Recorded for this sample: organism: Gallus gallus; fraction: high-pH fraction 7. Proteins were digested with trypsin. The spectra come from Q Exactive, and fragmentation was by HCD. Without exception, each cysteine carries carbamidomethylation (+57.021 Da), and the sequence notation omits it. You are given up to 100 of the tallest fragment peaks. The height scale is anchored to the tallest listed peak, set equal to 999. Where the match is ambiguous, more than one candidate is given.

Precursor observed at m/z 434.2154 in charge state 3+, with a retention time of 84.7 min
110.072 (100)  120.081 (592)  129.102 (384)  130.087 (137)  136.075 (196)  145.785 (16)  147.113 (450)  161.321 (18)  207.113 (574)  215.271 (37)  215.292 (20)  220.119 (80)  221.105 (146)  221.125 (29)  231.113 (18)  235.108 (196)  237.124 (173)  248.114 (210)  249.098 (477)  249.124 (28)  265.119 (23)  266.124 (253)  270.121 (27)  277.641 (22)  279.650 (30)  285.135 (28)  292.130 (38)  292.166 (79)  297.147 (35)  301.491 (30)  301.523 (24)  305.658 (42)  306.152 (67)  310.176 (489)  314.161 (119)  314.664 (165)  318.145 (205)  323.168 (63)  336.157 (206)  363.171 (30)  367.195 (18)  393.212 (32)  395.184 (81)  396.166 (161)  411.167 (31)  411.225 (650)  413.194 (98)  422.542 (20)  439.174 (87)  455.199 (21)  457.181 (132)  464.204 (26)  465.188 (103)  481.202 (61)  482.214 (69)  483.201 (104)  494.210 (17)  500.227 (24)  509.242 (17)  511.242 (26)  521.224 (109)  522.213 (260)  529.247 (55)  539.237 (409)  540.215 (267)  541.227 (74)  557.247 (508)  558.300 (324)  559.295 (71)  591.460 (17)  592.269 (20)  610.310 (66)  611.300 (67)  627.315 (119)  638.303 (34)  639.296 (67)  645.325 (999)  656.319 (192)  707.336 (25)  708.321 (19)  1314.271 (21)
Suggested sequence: QHFSGVSFTYK
Conf.: 99%
Not ruled out: none close
Mods: none; Calculated monoisotopic mass: 1299.6248 Da; Explained intensity: 76%; Backbone bonds with an ion: 9 of 10; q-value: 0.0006; Observed mass: 1299.624 Da; Order taken from the database: Q1-H2
Assignments: y1 = 147.113, y2 = 310.176, y3 = 411.225, y4++ = 279.650, y5 = 645.325, y5++ = 323.168, b2 = 266.124, b3 = 413.194, b4 = 500.227, b5 = 557.247, b6 = 656.319, y1-H2O = 129.102, y1-NH3 = 130.087, y2-H2O = 292.166, y3-H2O = 393.212, y5-H2O = 627.315, y5-H2O++ = 314.161, b2-H2O = 248.114, b2-NH3 = 249.098, b3-H2O = 395.184, b3-NH3 = 396.166, b4-H2O = 482.214, b4-NH3 = 483.201, b5-H2O = 539.237, b5-H2O++ = 270.121, b6-H2O = 638.303, b7-H2O++ = 363.171, int(FS-CO) = 207.113, int(FT-H2O) = 231.113, int(FS) = 235.108, int(TY-CO) = 237.124, int(FT) = 249.124, int(TY) = 265.119, int(HF) = 285.135, int(FSG) = 292.130, int(SFT-H2O) = 318.145, int(SFT) = 336.157, Imm-H = 110.072, Imm-F = 120.081, Imm-Y = 136.075